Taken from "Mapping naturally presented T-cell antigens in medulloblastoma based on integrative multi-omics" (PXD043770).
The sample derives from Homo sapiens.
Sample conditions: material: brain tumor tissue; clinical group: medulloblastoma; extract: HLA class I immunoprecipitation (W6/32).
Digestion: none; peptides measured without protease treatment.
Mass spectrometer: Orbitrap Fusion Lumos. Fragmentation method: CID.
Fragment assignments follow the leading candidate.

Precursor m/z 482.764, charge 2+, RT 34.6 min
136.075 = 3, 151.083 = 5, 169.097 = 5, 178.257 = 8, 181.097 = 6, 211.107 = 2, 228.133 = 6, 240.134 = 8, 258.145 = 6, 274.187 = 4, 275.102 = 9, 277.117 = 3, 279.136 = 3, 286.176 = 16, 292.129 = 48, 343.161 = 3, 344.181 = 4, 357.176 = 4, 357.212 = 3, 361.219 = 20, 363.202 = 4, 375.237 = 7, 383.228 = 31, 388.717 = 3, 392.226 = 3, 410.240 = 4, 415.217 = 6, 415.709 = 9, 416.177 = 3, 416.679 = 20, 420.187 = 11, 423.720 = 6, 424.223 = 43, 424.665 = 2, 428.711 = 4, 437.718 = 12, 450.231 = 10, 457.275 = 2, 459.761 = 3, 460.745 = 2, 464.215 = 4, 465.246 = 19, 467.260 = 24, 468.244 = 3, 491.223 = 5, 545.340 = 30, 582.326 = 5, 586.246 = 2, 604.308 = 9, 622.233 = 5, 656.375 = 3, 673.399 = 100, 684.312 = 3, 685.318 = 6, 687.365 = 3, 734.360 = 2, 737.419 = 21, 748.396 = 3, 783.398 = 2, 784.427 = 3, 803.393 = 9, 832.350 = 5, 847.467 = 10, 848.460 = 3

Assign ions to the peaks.
274.19 = y2; 361.22 = y3; 545.34 = y5; 673.40 = y6; 292.13 = b2; 420.19 = b3; 491.22 = b4; 604.31 = b5; 424.22 = b7^2; 457.28 = y4-NH3; 656.38 = y6-NH3; 784.43 = y7-NH3; 392.23 = y7-H2O^2; 275.10 = b2-NH3; 415.22 = b7-H2O^2; 415.71 = b7-NH3^2; 136.08 = immonium Y

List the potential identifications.
YQQALSRV [confident, 99%]
Probable second peptide in the scan: KEQVPPPAV (2+), giving 258.15 = b2; 286.18 = y3; 383.23 = y4; 582.33 = b5; 847.47 = b8